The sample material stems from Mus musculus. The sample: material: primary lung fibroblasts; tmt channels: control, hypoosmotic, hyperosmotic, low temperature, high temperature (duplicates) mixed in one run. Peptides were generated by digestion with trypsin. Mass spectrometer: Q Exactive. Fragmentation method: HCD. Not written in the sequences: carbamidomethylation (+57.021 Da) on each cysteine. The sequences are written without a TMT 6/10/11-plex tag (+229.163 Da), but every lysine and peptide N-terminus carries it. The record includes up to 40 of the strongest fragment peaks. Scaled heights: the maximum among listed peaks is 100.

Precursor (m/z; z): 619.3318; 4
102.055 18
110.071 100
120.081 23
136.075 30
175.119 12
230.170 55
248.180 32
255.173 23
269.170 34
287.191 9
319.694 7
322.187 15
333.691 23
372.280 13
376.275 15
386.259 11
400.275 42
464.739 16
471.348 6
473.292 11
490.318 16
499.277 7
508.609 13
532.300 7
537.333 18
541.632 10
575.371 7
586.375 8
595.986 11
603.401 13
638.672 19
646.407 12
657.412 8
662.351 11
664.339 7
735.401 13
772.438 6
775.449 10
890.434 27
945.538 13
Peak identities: 102.055 is immonium E, 110.071 is immonium H, 120.081 is immonium F, 175.119 is y1+, 230.170 is cleaved tag, 269.170 is b3++, 287.191 is b1+, 322.187 is y2+, 333.691 is b4++, 372.280 is a2+, 400.275 is b2+, 464.739 is b6++, 471.348 is int LK, 473.292 is int KD, 537.333 is b3+, 586.375 is int LKD, 657.412 is int DALK, 664.339 is y5+, 890.434 is y7+
Best match: GLHEFDALKDPEVNEFR
Certainty: 0.99
Next best: none found
Modified residues: only the fixed ones; Formula: C106[13C]8H174N26[15N]2O33; Mass error: -1.1 ppm; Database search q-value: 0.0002; Protein: Phosphatidylinositol 4,5-bisphosphate 3-kinase catalytic subunit beta isoform (Pik3cb, Q8BTI9); Position in protein: 127-143